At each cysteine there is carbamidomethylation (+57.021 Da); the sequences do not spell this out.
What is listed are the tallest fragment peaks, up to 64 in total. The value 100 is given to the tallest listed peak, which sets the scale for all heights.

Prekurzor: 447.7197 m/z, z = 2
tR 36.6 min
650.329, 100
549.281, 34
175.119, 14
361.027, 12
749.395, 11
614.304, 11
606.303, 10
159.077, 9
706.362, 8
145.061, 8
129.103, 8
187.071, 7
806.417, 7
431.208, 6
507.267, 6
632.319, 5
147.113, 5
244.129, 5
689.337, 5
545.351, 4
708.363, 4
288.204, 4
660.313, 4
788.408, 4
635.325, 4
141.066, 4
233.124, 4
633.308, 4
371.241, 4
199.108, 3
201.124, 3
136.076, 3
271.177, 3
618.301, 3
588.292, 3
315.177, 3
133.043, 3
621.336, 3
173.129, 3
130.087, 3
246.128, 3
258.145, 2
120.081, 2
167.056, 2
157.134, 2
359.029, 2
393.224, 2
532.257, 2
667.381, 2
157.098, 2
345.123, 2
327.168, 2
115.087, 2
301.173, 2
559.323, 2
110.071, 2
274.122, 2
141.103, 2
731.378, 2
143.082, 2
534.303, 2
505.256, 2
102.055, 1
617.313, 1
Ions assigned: y1+ 175.119 | y3+ 371.241 | y4+ 534.303 | y5+ 621.336 | y6+ 708.363 | b2+ 187.071 | a2+ 159.077 | Y immonium 136.076
Candidates, best first:
1. DASSYPVR, 0.90
Elemental formula: C38H59N11O14
Mass error: +0.6 ppm
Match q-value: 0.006
Source protein: L-2-hydroxyglutarate dehydrogenase, mitochondrial (g.32141, A0A1B6GLC0)
Residues: 228-235
Measured neutral mass: 893.425 Da

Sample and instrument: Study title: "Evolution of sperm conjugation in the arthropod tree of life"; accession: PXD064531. The sample: organism: Cuerna striata; material: spermatostyles (pooled from several males); extract: SDS-PAGE gel slice, in-gel tryptic digest; fraction: gel slice 3. Protein cleavage by trypsin. Note that the instrument was Orbitrap Fusion Lumos.